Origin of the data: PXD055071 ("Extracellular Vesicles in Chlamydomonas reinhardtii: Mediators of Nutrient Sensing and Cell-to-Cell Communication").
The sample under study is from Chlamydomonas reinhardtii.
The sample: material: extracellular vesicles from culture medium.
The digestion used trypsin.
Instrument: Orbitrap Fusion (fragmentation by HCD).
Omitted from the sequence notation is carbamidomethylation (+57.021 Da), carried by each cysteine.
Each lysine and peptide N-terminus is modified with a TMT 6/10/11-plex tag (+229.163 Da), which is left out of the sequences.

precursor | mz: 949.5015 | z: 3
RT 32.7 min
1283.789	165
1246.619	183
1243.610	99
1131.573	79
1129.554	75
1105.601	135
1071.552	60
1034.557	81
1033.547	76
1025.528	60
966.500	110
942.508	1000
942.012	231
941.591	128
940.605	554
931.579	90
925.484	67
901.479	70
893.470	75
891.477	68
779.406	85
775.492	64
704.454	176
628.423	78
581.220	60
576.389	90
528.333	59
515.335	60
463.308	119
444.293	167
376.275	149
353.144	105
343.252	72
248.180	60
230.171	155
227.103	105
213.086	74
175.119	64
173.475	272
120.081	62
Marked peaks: 376.275 -> y1, 463.308 -> y2, 576.389 -> y3, 704.454 -> y5, 931.579 -> y7, 343.252 -> b1, 1131.573 -> b8, 1246.619 -> b9, 1129.554 -> y20-H2O++, 1243.610 -> y22-H2O++, 230.171 -> tag ion
Likeliest peptide: LIDTCGLEDPEAGDTVNLGALSK - 90%
Mods: only the fixed ones; Chemical formula: C116[13C]8H206N28[15N]2O43S; Error: +1.5 ppm; Intensity explained: 23%; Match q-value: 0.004; Order not fixed by the main ion series: I2-E8, P10-V16, N17-L18, G19-A20